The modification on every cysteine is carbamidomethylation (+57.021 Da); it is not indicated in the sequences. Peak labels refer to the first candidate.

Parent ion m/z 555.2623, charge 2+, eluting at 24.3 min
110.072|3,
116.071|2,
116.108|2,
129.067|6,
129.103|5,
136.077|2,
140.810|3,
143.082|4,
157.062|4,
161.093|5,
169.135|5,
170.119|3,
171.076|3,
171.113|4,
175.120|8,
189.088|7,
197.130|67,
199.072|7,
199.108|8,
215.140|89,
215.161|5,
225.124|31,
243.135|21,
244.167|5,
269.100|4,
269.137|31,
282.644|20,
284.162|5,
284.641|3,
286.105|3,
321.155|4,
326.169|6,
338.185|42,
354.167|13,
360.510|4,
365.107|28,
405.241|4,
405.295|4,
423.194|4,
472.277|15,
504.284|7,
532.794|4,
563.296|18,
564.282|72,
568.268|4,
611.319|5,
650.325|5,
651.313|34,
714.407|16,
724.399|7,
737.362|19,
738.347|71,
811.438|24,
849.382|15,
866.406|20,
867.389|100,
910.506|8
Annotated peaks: 175.120 -> y1 +R, 338.185 -> y2 +Y, 564.282 -> y4 +PQ[Deamidated], 282.644 -> y4^2, 651.313 -> y5 +S, 738.347 -> y6 +S, 867.389 -> y7 +E, 243.135 -> b2 +EI, 321.155 -> y2-NH3, 849.382 -> y7-H2O, 225.124 -> b2-H2O, 354.167 -> b3-H2O, 215.140 -> a2, 136.077 -> immonium Y
Best candidate: EIESSPQ[Deamidated]YR
Certainty: 0.99
Monoisotopic mass: 1108.5037 Da
Explained intensity: 57%
Precursor neutral mass: 1108.510 Da
Residues whose order the peaks leave open: E1-I2, P6-Q7

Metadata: Sample: Homo sapiens. Digestion: trypsin. Fragmentation was carried out by HCD.